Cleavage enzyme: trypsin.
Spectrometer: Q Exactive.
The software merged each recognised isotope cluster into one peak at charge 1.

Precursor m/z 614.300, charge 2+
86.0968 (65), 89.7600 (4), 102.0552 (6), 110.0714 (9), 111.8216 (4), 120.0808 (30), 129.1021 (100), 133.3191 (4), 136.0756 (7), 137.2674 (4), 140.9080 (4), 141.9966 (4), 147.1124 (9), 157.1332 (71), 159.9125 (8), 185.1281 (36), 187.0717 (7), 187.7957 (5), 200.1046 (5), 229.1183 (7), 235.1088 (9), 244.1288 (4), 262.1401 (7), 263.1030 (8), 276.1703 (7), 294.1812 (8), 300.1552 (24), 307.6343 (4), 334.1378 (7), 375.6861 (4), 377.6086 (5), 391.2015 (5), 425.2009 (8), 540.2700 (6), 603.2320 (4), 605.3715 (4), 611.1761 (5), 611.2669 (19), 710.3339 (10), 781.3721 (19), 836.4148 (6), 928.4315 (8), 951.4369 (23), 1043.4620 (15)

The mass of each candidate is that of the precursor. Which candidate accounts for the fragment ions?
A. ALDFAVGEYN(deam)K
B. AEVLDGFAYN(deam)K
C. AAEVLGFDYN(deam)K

Selected: A, ALDFAVGEYN(deam)K.

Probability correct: 99%
Fragment matches: 86.0968 -> L/I immonium | 102.0552 -> E immonium | 120.0808 -> F immonium | 129.1021 -> y1-H2O | 136.0756 -> Y immonium | 147.1124 -> y1 | 157.1332 -> a2 | 185.1281 -> b2 | 187.0717 -> int. GE | 229.1183 -> int. LD | 235.1088 -> int. DF-CO | 244.1288 -> y2-H2O | 262.1401 -> y2 | 263.1030 -> int. DF | 300.1552 -> b3 | 334.1378 -> int. DFA | 425.2009 -> y3 | 611.2669 -> y5 | 710.3339 -> y6 | 781.3721 -> y7 | 928.4315 -> y8 | 1043.4620 -> y9